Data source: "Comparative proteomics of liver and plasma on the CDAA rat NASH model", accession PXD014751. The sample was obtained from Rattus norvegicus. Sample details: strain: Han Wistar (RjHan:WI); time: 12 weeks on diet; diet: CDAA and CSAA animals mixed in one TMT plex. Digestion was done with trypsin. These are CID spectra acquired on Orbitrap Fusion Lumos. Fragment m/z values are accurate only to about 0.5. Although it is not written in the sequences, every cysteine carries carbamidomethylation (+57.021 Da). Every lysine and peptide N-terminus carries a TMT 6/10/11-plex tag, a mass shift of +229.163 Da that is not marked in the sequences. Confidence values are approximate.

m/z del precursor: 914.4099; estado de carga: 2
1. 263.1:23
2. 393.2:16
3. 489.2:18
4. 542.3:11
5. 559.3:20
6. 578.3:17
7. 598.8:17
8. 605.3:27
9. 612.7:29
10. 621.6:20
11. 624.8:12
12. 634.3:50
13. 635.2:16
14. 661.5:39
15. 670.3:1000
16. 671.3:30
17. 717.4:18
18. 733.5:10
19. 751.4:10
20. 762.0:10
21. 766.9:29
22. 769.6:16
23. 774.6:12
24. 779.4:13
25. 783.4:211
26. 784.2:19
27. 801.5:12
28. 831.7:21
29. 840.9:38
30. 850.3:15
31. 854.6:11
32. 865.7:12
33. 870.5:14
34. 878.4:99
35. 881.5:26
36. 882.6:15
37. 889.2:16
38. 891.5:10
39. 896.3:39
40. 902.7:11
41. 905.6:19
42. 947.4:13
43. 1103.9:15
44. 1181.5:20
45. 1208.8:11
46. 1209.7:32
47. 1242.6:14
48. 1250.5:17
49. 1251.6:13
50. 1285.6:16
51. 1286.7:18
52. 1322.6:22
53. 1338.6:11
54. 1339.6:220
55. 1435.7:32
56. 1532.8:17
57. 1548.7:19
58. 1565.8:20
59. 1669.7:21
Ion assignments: 670.3 is b10++; 1339.6 is b10; 783.4 is b12++; 1435.7 is y13; 612.7 is b9++; 263.1 is y2; 1322.6 is b10-NH3; 1565.8 is b12
Peptide: YGQGGSCREDPEPF, 99%
Calculated mass: 1826.8097 Da; Explained intensity: 60%; Cleavages seen: 4 of 13; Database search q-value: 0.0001; Measured neutral mass: 1826.805 Da; Peptide ends: one end was not made by the enzyme; Residues the ladder does not order: G2-E9, P11-E12, P13-F14